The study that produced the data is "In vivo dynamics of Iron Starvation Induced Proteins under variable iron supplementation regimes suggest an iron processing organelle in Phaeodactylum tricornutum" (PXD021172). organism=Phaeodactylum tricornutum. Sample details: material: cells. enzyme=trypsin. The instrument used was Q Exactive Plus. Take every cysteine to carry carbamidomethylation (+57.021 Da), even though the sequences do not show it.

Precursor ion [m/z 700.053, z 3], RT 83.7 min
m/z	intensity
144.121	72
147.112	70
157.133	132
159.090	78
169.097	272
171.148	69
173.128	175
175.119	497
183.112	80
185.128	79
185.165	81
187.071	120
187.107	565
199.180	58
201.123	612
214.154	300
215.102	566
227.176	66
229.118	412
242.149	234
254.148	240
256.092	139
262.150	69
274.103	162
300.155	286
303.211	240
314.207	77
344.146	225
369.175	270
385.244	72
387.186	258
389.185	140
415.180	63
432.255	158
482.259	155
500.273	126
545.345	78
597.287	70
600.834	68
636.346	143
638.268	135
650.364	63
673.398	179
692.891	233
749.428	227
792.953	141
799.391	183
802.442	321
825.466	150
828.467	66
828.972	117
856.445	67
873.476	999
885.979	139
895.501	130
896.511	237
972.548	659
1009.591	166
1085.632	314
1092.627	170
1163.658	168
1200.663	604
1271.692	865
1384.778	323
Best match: VDLDASLLADLVAEQLEKR (0.99)
Modifications: none
Monoisotopic mass: 2097.1317 Da
Bonds covered: 17 of 18
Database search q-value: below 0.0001
Species: Phaeodactylum tricornutum
Residues the ladder does not order: V1-D2
Assignments: LA-CO internal (157.133) | SL-CO internal (173.128) | y(1) (175.119) | SL-H2O internal (183.112) | LA internal (185.128) | DA internal (187.071) | a(2) (187.107) | LL-CO internal (199.180) | SL internal (201.123) | QL-CO internal (214.154) | b(2) (215.102) | LL internal (227.176) | DL internal (229.118) | QL internal (242.149) | DAS-H2O internal (256.092) | DAS internal (274.103) | LDA internal (300.155) | y(2) (303.211) | SLL internal (314.207) | DLD internal (344.146) | ASLL internal (385.244) | LDAS internal (387.186) | DLDA internal (415.180) | y(3) (432.255) | y(4) (545.345) | y(10)^2+ (600.834) | y(11)^2+ (636.346) | y(5) (673.398) | y(12)^2+ (692.891) | y(13)^2+ (749.428) | y(14)^2+ (792.953) | y(6) (802.442) | y(15)^2+ (828.467) | y(15)^2+ iso1 (828.972) | y(7)-NH3 (856.445) | y(7) (873.476) | y(16)^2+ (885.979) | y(8) (972.548) | y(9) (1085.632) | y(10) (1200.663) | y(11) (1271.692) | y(12) (1384.778)